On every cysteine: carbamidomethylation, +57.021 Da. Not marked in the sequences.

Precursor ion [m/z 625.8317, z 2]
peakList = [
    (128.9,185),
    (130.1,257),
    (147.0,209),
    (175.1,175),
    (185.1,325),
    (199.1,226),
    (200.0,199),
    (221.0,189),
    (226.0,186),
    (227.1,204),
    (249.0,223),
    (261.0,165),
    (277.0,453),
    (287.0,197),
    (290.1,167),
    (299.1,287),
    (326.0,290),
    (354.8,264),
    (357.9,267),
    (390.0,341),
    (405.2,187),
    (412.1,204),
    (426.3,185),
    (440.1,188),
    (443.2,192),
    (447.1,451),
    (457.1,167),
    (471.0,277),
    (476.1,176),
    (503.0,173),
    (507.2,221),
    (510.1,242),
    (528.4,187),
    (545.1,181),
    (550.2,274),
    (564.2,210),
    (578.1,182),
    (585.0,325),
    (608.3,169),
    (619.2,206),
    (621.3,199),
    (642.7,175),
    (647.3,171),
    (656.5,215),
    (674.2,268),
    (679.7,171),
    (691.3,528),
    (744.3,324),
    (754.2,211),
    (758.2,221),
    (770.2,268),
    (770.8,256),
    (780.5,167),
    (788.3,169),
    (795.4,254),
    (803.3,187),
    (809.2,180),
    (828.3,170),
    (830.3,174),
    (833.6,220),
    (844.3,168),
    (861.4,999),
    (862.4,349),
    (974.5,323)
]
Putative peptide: M[+15.9949]EIGIAIFGAGR
Match probability: 0.99
Elemental formula: C55H91N15O16S; Calculated monoisotopic mass: 1249.6489 Da; Error: -0.0 ppm; Share of listed intensity explained: 31%; Bonds covered: 6 of 11; Measured neutral mass: 1249.649 Da
What each peak is: {"y1": 175.1, "a2": 249.0, "b2": 277.0, "b3": 390.0, "b4": 447.1, "y5": 507.2, "y7-NH3": 674.2, "y7": 691.3, "b7": 744.3, "y9-NH3": 844.3, "y9": 861.4, "y9 13C": 862.4, "y10": 974.5}

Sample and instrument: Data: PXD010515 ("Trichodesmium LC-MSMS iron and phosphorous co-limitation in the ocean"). The sample under study is from Trichodesmium erythraeum IMS101. Sample details: strain: IMS101. Cleavage enzyme: trypsin. Run on Orbitrap Fusion. Fragment m/z values are accurate only to about 0.5.